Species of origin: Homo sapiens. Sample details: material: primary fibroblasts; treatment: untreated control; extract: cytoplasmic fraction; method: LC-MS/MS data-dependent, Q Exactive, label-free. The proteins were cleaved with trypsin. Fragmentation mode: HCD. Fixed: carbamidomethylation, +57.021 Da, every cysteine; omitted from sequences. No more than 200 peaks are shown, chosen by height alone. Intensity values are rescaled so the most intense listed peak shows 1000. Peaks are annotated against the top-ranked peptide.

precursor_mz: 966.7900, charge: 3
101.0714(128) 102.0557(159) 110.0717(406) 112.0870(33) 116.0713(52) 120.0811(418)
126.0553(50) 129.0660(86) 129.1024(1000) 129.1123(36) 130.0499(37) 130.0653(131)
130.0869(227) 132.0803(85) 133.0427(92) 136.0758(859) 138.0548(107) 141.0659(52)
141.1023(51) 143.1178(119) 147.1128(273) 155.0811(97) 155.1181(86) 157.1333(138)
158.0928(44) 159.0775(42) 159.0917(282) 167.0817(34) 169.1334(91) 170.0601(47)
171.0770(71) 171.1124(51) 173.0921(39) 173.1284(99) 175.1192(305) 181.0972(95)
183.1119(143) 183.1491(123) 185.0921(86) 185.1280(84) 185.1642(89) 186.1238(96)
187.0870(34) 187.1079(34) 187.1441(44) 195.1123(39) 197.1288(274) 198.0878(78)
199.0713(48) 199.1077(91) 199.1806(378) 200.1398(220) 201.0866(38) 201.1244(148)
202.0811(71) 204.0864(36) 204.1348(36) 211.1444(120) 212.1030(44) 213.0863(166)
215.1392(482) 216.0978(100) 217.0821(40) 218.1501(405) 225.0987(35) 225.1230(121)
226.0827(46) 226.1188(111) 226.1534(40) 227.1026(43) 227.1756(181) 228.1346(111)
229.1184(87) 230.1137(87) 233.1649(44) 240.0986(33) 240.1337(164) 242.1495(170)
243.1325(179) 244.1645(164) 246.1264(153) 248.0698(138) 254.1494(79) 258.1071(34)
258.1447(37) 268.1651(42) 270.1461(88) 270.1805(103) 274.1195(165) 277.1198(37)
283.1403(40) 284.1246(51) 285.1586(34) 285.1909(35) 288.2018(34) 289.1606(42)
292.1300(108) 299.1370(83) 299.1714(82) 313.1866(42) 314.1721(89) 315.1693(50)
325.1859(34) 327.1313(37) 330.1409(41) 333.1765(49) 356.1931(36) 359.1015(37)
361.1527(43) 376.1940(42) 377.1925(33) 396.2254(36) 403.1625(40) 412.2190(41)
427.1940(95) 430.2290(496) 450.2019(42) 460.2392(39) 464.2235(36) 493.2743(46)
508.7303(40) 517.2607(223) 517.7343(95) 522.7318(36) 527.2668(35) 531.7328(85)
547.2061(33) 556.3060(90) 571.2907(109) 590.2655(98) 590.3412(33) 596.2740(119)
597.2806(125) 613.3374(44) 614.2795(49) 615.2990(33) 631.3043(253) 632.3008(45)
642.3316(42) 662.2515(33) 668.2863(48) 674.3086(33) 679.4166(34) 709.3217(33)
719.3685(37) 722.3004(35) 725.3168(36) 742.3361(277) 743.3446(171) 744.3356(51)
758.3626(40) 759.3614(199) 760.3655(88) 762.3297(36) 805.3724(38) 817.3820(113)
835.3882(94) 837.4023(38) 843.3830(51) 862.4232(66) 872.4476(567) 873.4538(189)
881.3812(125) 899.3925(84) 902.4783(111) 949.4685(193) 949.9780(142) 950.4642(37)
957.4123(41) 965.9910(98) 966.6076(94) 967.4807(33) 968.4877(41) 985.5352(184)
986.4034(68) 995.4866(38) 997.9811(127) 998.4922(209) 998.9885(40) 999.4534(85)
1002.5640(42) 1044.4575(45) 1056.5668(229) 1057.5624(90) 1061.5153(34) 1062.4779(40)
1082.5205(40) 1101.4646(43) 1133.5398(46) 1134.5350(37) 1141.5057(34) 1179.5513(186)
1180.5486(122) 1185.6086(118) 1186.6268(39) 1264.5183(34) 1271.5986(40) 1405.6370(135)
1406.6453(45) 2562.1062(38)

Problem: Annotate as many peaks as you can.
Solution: 101.0714 immonium Q, 102.0557 a1, 110.0717 immonium H, 129.1024 y1-H2O, 130.0869 y1-NH3, 133.0427 immonium C(cam), 136.0758 immonium Y, 147.1128 y1, 200.1398 y2-H2O, 201.1244 y2-NH3, 215.1392 a2, 218.1501 y2, 225.1230 b2-H2O, 243.1325 b2, 284.1246 PDA internal, 299.1370 NSP internal, 314.1721 LEA internal, 315.1693 y3-H2O, 330.1409 QNS internal, 333.1765 y3, 356.1931 LQN internal, 361.1527 SCL internal, 403.1625 CLE internal, 412.2190 y4-H2O, 427.1940 QNSP internal, 430.2290 y4, 450.2019 b7++, 493.2743 y9++, 517.2607 y5, 522.7318 b8-H2O++, 531.7328 b8++, 614.2795 y6-NH3, 615.2990 b5, 631.3043 y6, 668.2863 b10-H2O++, 742.3361 y7-NH3, 743.3446 y7-NH3 13C, 759.3614 y7, 760.3655 y7 13C, 762.3297 b6, 835.3882 b7-CH4SO, 872.4476 y8, 873.4538 y8 13C, 881.3812 b7-H2O, 899.3925 b7, 957.4123 b15++, 985.5352 y9, 1056.5668 y10, 1057.5624 y10 13C, 1185.6086 y11

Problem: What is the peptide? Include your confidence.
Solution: ELEKDM(ox)HYYQSCLEAILQNSPDAK [90%]

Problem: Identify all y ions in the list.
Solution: y1, y2, y3, y4, y5, y6, y7, y8, y9, y10 and y11.

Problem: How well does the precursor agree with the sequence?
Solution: With a calculated m/z of 966.7810, the error comes to +9.3 ppm.